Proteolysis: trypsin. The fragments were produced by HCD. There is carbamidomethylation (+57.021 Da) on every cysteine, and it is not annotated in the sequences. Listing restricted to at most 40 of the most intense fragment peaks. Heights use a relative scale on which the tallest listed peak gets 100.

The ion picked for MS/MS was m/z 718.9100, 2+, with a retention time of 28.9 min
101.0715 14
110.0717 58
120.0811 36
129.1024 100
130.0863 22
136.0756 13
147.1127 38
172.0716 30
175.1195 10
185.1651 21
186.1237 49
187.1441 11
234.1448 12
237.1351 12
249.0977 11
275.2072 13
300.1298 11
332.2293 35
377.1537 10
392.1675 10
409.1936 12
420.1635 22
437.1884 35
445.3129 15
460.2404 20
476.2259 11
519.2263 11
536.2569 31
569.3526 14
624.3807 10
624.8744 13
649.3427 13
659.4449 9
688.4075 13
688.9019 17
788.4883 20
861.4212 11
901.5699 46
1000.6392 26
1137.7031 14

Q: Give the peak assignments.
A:
- 147.1127: y(1)
- 275.2072: y(2)
- 332.2293: y(3)
- 445.3129: y(4)
- 659.4449: y(6)
- 788.4883: y(7)
- 901.5699: y(8)
- 1000.6392: y(9)
- 1137.7031: y(10)
- 569.3526: y(10)^2+
- 172.0716: b(1)
- 300.1298: b(2)
- 437.1884: b(3)
- 536.2569: b(4)
- 649.3427: b(5)
- 129.1024: y(1)-H2O
- 130.0863: y(1)-NH3
- 624.3807: y(11)-H2O^2+
- 624.8744: y(11)-NH3^2+
- 420.1635: b(3)-NH3
- 519.2263: b(4)-NH3
- 861.4212: b(7)-H2O
- 409.1936: a(3)
- 186.1237: int. GK
- 237.1351: int. HV
- 101.0715: immonium Q
- 110.0717: immonium H

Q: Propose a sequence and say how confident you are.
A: [Carbamyl]-QQHVIETLIGKK (90%)

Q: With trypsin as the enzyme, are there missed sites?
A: 1 (after K11).